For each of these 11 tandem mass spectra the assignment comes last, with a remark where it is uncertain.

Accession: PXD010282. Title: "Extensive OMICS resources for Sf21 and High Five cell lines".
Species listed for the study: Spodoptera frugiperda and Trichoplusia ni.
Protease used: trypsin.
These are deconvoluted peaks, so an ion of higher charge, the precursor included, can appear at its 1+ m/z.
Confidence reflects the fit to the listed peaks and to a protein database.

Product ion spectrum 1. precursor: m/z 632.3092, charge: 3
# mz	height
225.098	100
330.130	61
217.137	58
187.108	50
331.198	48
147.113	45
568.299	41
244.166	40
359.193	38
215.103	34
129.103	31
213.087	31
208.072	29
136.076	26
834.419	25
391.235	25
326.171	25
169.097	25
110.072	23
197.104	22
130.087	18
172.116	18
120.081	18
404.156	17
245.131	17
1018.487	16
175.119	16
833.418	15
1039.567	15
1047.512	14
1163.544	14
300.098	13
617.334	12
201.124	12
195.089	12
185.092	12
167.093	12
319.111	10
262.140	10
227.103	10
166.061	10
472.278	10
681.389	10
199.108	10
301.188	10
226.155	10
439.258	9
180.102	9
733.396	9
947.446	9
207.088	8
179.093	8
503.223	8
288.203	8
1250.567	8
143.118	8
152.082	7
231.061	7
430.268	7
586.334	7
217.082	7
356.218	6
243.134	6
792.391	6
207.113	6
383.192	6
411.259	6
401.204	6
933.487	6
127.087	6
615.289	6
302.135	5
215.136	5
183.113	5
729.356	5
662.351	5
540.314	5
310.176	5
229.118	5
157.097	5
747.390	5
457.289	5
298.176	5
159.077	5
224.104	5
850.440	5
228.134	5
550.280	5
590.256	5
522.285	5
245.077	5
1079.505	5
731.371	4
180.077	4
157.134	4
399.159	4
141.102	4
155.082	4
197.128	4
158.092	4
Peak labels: [(147.113, "y1 +K"), (850.440, "y7"), (568.299, "y9 2+ +RE"), (833.418, "y14 2+"), (159.077, "b2 +SA"), (129.103, "y1-H2O"), (130.087, "y1-NH3")]
Leading candidate: SAASSVEQREKDMDLTK, 40%

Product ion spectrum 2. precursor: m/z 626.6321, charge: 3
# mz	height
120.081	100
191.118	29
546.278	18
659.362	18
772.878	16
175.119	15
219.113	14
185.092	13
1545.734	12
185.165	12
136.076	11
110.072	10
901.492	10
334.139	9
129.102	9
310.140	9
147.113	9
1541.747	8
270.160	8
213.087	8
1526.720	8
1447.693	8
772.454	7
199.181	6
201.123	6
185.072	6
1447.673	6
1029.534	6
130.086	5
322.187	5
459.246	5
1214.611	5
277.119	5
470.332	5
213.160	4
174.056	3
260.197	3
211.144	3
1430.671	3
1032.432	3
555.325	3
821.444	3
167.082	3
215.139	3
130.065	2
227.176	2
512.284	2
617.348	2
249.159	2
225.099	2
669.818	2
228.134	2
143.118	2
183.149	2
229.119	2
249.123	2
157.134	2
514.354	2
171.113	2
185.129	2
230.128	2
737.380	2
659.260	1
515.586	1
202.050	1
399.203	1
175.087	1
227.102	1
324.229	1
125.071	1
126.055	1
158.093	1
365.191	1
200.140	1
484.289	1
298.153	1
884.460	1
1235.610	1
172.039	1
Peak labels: nothing assigned
Leading candidate: unidentified

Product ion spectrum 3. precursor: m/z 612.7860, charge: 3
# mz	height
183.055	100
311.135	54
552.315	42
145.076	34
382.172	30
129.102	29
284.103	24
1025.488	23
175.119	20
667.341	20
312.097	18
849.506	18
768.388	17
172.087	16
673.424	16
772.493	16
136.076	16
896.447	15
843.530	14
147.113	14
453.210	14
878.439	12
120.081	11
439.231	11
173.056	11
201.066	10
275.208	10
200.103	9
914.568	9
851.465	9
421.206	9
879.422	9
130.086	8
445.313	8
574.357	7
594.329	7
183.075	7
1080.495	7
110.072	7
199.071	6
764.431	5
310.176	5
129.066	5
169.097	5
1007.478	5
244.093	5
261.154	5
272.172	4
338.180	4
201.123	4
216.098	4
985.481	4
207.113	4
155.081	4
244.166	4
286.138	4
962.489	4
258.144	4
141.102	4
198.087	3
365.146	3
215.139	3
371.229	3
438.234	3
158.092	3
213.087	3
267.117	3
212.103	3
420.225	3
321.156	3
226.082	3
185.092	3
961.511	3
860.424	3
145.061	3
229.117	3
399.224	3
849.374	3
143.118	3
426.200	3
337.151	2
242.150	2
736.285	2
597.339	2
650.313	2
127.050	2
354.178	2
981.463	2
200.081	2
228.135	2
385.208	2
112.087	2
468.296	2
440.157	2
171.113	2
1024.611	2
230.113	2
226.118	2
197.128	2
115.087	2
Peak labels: nothing assigned
Leading candidate: unassigned

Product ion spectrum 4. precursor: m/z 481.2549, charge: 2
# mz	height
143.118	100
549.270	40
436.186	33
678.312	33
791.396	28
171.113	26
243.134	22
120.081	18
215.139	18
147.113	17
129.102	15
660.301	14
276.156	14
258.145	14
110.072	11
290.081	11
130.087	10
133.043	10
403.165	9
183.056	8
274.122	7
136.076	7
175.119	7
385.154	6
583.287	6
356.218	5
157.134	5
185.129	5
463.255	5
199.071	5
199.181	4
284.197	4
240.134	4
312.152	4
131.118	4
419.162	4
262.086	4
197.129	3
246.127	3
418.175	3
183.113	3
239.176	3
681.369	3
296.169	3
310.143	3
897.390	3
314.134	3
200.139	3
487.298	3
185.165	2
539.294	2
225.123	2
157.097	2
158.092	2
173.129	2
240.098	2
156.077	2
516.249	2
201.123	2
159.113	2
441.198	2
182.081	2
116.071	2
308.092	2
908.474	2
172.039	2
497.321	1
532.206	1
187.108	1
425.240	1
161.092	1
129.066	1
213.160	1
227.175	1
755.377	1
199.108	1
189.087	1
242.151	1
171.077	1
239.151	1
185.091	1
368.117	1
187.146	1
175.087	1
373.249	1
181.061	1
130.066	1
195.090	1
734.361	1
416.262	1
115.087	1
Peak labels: [(147.113, "y1 +K"), (276.156, "y2 +E"), (436.186, "y3 +C(+57.02)"), (549.270, "y4 +L"), (678.312, "y5 +E"), (791.396, "y6 +L"), (171.113, "b2 +GL"), (284.197, "b3 +L"), (129.102, "y1-H2O"), (130.087, "y1-NH3"), (258.145, "y2-H2O"), (418.175, "y3-H2O"), (419.162, "y3-NH3"), (660.301, "y5-H2O"), (143.118, "a2"), (199.181, "int(LL-CO)"), (215.139, "int(LE-CO)"), (225.123, "int(LE-H2O)"), (227.175, "int(LL)"), (243.134, "int(LE)"), (246.127, "int(LC(+57.02)-CO)"), (262.086, "int(C(+57.02)E-CO)"), (274.122, "int(LC(+57.02))"), (290.081, "int(C(+57.02)E)"), (356.218, "int(LLE)"), (385.154, "int(ELC(+57.02)-H2O)"), (403.165, "int(ELC(+57.02))"), (516.249, "int(LELC(+57.02))"), (532.206, "int(ELC(+57.02)E)"), (133.043, "imm. C(cam)")]
Leading candidate: GLLELC(+57.02)EK, 95%
Formula: C41H72N10O14S
Calculated monoisotopic mass: 960.4950 Da
Matched intensity: 73%
Bond coverage: 6 of 7

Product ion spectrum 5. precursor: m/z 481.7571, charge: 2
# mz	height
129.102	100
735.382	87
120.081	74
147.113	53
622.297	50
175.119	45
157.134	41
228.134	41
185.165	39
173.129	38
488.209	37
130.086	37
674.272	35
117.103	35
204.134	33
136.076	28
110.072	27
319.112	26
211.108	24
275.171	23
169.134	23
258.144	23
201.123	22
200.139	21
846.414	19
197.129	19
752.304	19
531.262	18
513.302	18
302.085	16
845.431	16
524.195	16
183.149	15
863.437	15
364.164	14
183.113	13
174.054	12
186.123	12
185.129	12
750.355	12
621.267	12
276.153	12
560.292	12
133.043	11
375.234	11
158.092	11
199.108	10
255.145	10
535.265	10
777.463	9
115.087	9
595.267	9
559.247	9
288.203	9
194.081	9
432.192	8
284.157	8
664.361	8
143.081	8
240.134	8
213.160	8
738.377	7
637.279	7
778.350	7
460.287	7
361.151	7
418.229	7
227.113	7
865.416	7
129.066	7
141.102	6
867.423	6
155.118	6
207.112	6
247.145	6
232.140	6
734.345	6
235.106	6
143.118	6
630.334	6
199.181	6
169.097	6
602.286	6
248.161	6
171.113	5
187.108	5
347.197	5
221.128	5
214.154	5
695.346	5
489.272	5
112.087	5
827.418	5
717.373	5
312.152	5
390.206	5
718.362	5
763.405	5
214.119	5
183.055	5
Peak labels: [(175.119, "y1 +R"), (288.203, "y2 +L"), (375.234, "y3 +S"), (535.265, "y4 +C(+57.02)"), (622.297, "y5 +S"), (735.382, "y6 +L"), (863.437, "y7 +Q"), (228.134, "b2 +VQ"), (158.092, "y1-NH3"), (717.373, "y6-H2O"), (845.431, "y7-H2O"), (846.414, "y7-NH3"), (211.108, "b2-NH3"), (200.139, "a2"), (361.151, "int(LSC(+57.02))"), (112.087, "imm. R-NH3"), (133.043, "imm. C(cam)")]
Leading candidate: VQLSC(+57.02)SLR, 99%
Formula: C39H71N13O13S
Calculated monoisotopic mass: 961.5015 Da
Matched intensity: 24%
Bond coverage: 7 of 7

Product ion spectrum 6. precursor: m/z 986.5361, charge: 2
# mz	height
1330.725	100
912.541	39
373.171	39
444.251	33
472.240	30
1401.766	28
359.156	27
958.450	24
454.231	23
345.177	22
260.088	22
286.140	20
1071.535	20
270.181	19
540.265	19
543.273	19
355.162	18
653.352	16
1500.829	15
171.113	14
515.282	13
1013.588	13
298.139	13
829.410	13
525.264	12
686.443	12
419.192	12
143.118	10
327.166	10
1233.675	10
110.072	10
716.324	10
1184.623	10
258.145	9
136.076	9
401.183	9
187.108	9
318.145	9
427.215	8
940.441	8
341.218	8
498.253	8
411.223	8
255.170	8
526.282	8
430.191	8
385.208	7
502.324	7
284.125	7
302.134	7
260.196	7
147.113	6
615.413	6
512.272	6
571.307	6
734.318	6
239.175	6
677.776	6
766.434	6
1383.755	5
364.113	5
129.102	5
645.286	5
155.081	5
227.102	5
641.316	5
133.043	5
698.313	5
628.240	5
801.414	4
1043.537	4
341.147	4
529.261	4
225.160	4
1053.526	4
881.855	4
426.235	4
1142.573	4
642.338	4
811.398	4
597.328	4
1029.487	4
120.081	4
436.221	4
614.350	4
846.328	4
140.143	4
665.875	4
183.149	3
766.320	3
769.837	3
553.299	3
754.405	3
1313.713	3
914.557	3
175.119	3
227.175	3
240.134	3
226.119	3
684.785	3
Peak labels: [(175.119, "y1 +R"), (1500.829, "y13"), (187.108, "b2 +SV"), (359.156, "b4 +GD"), (472.240, "b5 +I"), (1043.537, "b10"), (226.119, "b3-H2O"), (341.147, "b4-H2O"), (454.231, "b5-H2O")]
Leading candidate: SVGDISSRQISINRQVGR, 60%

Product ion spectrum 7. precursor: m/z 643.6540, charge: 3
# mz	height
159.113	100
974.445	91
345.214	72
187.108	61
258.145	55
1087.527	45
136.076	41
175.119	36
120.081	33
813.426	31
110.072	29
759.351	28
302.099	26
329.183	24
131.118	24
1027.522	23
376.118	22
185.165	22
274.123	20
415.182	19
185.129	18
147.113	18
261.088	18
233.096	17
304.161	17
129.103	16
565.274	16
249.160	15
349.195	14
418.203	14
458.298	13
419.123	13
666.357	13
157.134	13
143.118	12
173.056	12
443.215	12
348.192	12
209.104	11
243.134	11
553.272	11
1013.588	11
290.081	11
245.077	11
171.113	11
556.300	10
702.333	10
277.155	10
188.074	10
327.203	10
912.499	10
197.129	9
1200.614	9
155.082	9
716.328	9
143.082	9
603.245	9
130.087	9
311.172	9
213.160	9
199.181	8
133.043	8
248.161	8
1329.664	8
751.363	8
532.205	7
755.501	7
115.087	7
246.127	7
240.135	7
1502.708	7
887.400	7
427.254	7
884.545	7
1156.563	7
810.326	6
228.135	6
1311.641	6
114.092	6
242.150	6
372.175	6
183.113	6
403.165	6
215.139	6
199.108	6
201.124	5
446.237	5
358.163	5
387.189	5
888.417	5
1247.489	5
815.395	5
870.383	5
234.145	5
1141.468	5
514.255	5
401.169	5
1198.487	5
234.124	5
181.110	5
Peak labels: nothing assigned
Leading candidate: no peptide assigned

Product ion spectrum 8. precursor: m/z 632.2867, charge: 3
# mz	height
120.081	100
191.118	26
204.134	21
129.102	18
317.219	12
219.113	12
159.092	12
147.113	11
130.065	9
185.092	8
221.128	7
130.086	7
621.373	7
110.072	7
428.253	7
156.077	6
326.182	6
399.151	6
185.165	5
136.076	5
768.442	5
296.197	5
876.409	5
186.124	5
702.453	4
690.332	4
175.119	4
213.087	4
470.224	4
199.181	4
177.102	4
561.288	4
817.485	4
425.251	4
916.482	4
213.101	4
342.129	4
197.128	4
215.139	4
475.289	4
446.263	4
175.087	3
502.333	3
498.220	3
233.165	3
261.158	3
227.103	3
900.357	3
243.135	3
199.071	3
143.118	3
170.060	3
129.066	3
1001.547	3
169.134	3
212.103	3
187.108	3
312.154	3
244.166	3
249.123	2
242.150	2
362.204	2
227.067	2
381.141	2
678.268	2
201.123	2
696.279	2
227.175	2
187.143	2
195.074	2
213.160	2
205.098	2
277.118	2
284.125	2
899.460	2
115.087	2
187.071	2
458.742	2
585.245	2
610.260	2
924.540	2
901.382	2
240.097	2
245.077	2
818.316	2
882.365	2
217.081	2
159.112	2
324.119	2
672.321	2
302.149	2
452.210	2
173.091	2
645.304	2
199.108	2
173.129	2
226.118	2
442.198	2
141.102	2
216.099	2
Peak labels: [(147.113, "y1 +K"), (204.134, "y2 +G"), (317.219, "y3 +I"), (159.112, "y3 2+"), (446.263, "y4 +E"), (645.304, "b6"), (129.102, "y1-H2O"), (130.086, "y1-NH3"), (186.124, "y2-H2O"), (187.108, "y2-NH3"), (428.253, "y4-H2O"), (244.166, "a3")]
Leading candidate: SALNVC(+57.02)AEVTEDC(+57.02)EIGK, 60%

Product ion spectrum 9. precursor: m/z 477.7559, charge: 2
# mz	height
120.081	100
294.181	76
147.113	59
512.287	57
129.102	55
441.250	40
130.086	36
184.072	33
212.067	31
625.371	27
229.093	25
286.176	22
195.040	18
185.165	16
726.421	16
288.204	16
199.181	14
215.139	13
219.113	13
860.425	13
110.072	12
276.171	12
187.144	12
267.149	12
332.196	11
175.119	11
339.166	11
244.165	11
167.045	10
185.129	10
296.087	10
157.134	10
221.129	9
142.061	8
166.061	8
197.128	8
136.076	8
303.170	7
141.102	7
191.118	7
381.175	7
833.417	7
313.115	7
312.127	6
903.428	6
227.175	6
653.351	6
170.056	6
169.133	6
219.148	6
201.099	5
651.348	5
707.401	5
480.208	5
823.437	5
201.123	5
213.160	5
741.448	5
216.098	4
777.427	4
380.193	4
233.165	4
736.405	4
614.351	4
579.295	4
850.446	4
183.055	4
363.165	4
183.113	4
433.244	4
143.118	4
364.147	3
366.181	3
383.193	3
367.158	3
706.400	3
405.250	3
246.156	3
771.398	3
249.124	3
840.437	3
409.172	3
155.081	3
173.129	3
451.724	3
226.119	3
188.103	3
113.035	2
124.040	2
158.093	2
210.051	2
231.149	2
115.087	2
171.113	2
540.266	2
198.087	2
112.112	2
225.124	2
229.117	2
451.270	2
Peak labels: [(147.113, "y1 +K"), (294.181, "y2 +F"), (441.250, "y3 +F"), (512.287, "y4 +A"), (625.371, "y5 +L"), (726.421, "y6 +T"), (229.093, "b2 +NN"), (129.102, "y1-H2O"), (130.086, "y1-NH3"), (276.171, "y2-H2O"), (823.437, "y7-NH3"), (212.067, "b2-NH3"), (312.127, "b3-H2O"), (313.115, "b3-NH3"), (201.099, "a2"), (157.134, "int(LA-CO)"), (185.129, "int(LA)"), (187.144, "int(TL-CO)"), (188.103, "int(NT-CO)"), (191.118, "int(AF-CO)"), (197.128, "int(TL-H2O)"), (198.087, "int(NT-H2O)"), (215.139, "int(TL)"), (216.098, "int(NT)"), (219.113, "int(AF)"), (286.176, "int(TLA)"), (332.196, "int(LAF)"), (366.181, "int(AFF)"), (433.244, "int(TLAF)"), (120.081, "imm. F")]
Leading candidate: NNTLAFFK, 95%
Formula: C45H67N11O12
Calculated monoisotopic mass: 953.4971 Da
Matched intensity: 61%
Bond coverage: 6 of 7

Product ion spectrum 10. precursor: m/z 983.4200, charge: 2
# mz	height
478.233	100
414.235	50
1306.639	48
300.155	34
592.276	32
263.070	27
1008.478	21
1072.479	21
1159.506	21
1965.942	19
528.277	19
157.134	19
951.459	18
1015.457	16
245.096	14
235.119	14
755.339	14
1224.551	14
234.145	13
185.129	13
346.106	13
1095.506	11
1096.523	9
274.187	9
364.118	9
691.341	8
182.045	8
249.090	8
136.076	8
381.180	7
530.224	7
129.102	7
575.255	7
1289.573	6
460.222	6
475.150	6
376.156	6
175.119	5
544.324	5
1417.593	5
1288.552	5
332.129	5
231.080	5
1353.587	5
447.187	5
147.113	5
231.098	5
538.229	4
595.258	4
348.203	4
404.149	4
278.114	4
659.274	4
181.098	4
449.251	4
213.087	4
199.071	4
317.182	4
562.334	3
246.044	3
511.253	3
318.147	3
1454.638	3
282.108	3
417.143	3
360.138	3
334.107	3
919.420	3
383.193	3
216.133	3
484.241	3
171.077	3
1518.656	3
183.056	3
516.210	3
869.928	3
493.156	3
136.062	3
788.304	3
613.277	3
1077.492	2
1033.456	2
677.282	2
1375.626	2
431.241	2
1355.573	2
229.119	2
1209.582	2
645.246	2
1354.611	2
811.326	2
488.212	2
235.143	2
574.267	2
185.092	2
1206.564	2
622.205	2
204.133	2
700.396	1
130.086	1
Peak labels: nothing assigned
Leading candidate: no reliable match

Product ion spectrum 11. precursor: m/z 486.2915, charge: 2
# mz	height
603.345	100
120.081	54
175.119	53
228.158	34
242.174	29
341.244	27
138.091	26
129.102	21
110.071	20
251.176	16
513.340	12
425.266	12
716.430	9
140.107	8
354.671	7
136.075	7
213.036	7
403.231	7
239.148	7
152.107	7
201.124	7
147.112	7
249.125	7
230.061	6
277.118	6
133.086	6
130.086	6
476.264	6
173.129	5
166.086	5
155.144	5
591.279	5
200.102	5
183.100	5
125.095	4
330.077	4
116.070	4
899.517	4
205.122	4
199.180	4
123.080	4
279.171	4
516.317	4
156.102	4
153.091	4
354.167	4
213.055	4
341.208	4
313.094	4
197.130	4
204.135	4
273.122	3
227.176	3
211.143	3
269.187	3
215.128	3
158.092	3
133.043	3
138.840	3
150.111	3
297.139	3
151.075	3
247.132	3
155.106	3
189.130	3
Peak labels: nothing assigned
Leading candidate: none found